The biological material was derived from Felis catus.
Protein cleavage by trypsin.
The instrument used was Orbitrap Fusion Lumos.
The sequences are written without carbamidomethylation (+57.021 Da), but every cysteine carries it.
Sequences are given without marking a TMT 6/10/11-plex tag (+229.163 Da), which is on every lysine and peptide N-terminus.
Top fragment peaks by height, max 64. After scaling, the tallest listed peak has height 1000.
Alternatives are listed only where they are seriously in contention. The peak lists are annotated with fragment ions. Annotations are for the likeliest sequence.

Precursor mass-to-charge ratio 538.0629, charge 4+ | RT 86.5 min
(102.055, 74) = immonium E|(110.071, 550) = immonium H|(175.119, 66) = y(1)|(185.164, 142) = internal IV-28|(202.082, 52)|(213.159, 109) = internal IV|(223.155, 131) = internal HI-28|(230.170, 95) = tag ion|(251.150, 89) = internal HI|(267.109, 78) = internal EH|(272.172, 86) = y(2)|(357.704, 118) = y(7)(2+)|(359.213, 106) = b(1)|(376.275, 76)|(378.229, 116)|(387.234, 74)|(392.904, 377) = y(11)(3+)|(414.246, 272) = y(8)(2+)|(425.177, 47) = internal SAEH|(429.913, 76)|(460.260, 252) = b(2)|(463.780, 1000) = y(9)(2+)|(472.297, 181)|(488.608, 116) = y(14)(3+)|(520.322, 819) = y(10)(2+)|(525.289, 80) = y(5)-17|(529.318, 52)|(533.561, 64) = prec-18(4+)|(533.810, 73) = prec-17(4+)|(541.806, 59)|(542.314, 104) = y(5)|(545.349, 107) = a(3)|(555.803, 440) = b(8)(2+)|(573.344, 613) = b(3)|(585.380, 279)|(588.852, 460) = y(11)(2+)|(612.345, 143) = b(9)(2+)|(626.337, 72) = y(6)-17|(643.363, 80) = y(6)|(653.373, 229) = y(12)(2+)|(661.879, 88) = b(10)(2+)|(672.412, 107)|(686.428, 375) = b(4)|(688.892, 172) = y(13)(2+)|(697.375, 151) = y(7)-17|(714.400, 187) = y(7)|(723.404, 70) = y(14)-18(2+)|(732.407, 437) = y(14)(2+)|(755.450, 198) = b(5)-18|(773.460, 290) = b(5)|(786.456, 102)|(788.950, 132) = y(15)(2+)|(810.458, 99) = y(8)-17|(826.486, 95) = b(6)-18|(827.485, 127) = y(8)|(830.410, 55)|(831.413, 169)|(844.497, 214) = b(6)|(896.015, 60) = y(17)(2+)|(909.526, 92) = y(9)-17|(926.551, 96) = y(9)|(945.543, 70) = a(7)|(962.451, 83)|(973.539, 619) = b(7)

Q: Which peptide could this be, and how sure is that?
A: ETLLSAEHIVIATGGRPR (prob. 99%)

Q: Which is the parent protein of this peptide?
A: thioredoxin-disulfide reductase (NADPH) (TXNRD2, A0ABI7ZIH2), residues 178 to 195.

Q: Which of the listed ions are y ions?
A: y1, y2, y5, y6, y7, y8, y9, y10, y11, y12, y13, y14, y15 and y17.

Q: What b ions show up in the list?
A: b1, b2, b3, b4, b5, b6, b7, b8, b9 and b10.